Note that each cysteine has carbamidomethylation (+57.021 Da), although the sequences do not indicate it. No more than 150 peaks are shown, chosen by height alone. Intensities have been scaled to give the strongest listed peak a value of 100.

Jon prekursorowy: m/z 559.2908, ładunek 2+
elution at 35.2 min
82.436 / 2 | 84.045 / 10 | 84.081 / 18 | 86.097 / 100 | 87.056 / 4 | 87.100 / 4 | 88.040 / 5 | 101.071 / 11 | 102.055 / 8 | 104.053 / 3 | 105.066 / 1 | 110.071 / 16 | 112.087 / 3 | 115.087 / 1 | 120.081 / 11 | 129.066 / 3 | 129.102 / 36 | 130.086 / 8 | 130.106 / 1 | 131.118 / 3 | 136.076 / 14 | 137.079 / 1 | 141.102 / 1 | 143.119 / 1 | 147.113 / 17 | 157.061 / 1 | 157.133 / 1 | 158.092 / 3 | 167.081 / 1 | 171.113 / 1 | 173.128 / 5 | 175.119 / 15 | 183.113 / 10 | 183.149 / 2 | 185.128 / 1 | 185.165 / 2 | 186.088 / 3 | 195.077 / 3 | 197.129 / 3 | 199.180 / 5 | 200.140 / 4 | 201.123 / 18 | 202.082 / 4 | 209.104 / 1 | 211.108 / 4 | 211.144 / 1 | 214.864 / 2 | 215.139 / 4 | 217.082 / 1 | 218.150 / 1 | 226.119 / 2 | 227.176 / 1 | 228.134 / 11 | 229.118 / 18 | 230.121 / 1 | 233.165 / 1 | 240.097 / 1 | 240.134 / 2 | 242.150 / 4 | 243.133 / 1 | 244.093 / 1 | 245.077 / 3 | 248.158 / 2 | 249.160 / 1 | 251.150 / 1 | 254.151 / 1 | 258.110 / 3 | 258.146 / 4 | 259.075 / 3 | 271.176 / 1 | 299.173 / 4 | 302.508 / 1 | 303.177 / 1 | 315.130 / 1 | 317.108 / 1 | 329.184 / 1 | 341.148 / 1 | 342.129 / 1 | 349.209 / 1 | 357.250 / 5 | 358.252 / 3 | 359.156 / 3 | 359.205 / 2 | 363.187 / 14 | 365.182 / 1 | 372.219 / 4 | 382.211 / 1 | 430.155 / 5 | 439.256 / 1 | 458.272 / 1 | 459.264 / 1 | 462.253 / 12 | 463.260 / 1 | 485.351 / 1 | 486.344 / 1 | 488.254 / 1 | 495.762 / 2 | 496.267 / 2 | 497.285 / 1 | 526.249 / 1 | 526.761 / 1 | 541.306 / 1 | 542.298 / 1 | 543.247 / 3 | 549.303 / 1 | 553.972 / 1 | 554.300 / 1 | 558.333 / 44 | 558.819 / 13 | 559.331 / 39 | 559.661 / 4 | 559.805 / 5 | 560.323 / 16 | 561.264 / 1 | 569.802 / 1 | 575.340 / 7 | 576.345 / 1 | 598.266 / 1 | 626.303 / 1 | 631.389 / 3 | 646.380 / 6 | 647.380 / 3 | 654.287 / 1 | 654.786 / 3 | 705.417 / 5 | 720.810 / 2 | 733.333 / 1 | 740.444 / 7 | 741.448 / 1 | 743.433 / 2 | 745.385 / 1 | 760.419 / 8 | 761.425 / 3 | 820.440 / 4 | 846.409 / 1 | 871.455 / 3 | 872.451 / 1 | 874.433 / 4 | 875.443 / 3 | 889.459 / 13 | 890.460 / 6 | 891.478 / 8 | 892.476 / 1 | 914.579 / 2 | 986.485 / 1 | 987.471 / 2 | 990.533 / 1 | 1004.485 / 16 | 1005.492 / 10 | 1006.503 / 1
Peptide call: IDENAIVSEK (99%)
PTMs: none
Elemental formula: C47H80N12O19
Calculated mass: 1116.5663 Da
Error: +0.7 ppm
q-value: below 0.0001
Protein's organism: Nasonia vitripennis
Measured neutral mass: 1116.567 Da
Explained peaks: 86.097 immonium L/I | 129.102 y1-18 | 84.081 immonium K-17 | 229.118 b2 | 201.123 a2 | 147.113 y1 | 1004.485 y9 | 363.187 y3 | 889.459 y8 | 462.253 y4 | 84.045 immonium E-18 | 1005.492 y9 iso1 | 102.055 immonium E | 760.419 y7 | 130.086 y1-17 | 575.340 y5 | 890.460 y8 iso1 | 646.380 y6 | 430.155 DENA internal | 88.040 immonium D | 87.100 immonium L/I iso1 | 87.056 immonium N | 299.173 NAI internal | 258.146 y2-18 | 211.108 b2-18 | 761.425 y7 iso1 | 543.247 b5 | 186.088 NA internal | 245.077 DE internal | 158.092 NA-28 internal | 647.380 y6 iso1 | 871.455 y8-18 | 987.471 y9-17 | 1006.503 y9 iso2 | 217.082 SE internal | 230.121 b2 iso1 | 463.260 y4 iso1 | 315.130 ENA internal | 157.133 AI-28 internal | 185.128 AI internal | 130.106 y1-18 iso1 | 576.345 y5 iso1 | 244.093 EN internal | 986.485 y9-18 | 872.451 y8-18 iso1

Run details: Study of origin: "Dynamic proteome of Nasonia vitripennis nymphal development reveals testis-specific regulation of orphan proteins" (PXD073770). The sample was sourced from Nasonia vitripennis. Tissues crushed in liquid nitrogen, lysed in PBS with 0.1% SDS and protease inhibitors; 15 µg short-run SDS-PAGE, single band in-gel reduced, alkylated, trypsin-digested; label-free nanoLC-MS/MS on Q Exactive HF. Proteins were digested with trypsin. Note that the instrument was Q Exactive HF.